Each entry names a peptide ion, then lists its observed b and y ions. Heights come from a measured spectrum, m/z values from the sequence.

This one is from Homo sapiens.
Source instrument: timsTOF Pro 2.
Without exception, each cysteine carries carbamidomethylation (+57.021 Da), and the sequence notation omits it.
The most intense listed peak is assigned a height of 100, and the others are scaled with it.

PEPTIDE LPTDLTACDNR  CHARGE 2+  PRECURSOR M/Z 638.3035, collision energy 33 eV
211.144(11%) (b2)
289.162(54%) (y2)
404.189(100%) (y3)
427.219(54%) (b4)
540.303(57%) (b5)
564.219(87%) (y4)
635.257(64%) (y5)
641.350(16%) (b6)
712.388(36%) (b7)
736.304(78%) (y6)
849.388(14%) (y7)
964.415(56%) (y8)
987.445(11%) (b9)
1065.463(55%) (y9)
1162.516(44%) (y10)

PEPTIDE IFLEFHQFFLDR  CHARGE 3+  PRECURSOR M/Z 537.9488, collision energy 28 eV
261.160(38%) (b2)
394.211(30%) (b6 2+)
403.230(53%) (y3)
413.216(26%) (y6 2+)
481.746(100%) (y7 2+)
550.298(77%) (y4)
555.280(58%) (y8 2+)
619.801(98%) (y9 2+)
676.343(30%) (y10 2+)
697.367(55%) (y5)
749.878(57%) (y11 2+)
825.425(30%) (y6)
962.484(37%) (y7)
1109.553(16%) (y8)
1209.609(57%) (b9)
1238.595(63%) (y9)

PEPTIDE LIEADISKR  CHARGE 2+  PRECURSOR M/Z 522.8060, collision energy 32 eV
303.214(3%) (y2)
356.218(11%) (b3)
390.246(45%) (y3)
427.255(3%) (b4)
503.330(55%) (y4)
542.282(13%) (b5)
618.357(29%) (y5)
689.394(78%) (y6)
742.398(5%) (b7)
818.437(100%) (y7)
931.521(13%) (y8)

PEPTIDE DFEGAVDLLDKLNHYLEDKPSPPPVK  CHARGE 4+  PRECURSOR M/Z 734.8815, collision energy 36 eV
263.103(95%) (b2)
343.234(43%) (y3)
392.145(100%) (b3)
425.263(69%) (y8 2+)
440.287(31%) (y4)
449.167(77%) (b4)
520.204(81%) (b5)
537.340(70%) (y5)
603.840(55%) (y11 2+)
624.372(61%) (y6)
685.372(36%) (y12 2+)
721.424(65%) (y7)
753.901(88%) (y13 2+)
867.465(50%) (y15 2+)
931.512(55%) (y16 2+)
964.546(57%) (y9)
989.026(36%) (y17 2+)
1045.568(38%) (y18 2+)
1093.589(86%) (y10)
1102.110(15%) (y19 2+)
1108.547(30%) (b19 2+)
1159.623(49%) (y20 2+)
1206.673(34%) (y11)
1369.736(66%) (y12)
1430.716(42%) (b13)

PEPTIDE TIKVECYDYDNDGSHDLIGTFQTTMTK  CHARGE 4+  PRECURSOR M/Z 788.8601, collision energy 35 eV
379.201(26%) (y3)
479.239(77%) (y8 2+)
505.237(75%) (b8 2+)
571.345(59%) (b5)
581.296(35%) (y5)
709.355(55%) (y6)
856.423(65%) (y7)
933.439(55%) (y17 2+)
957.471(12%) (y8)
1009.466(14%) (b8)
1014.492(12%) (y9)
1149.005(100%) (b20 2+)

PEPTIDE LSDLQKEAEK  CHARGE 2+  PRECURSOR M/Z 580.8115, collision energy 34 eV
276.155(49%) (y2)
347.193(100%) (y3)
476.235(20%) (y4)
557.293(86%) (b5)
814.430(70%) (b7)
1014.510(54%) (b9)
1047.532(54%) (y9)

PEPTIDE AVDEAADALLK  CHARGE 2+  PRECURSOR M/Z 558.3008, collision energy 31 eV
286.140(14%) (b3)
373.281(69%) (y3)
444.318(36%) (y4)
486.219(74%) (b5)
559.345(39%) (y5)
630.382(100%) (y6)
701.419(40%) (y7)
830.462(56%) (y8)
945.489(67%) (y9)

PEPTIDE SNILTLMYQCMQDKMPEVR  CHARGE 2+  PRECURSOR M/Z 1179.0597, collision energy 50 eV
274.187(32%) (y2)
315.166(100%) (b3)
428.250(15%) (b4)
500.283(62%) (y4)
529.298(79%) (b5)
631.323(75%) (y5)
642.382(98%) (b6)
759.418(29%) (y6)
874.445(15%) (y7)
936.486(12%) (b8)
1002.504(64%) (y8)
1133.544(26%) (y9)
1293.575(48%) (y10)
1421.633(12%) (y11)
1483.674(14%) (b12)
1584.697(44%) (y12)

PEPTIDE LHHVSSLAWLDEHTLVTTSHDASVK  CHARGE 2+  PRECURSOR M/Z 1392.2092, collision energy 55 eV
388.209(30%) (b3)
844.416(100%) (y8)
1259.653(67%) (b11)
1395.723(67%) (y13)
1524.765(33%) (y14)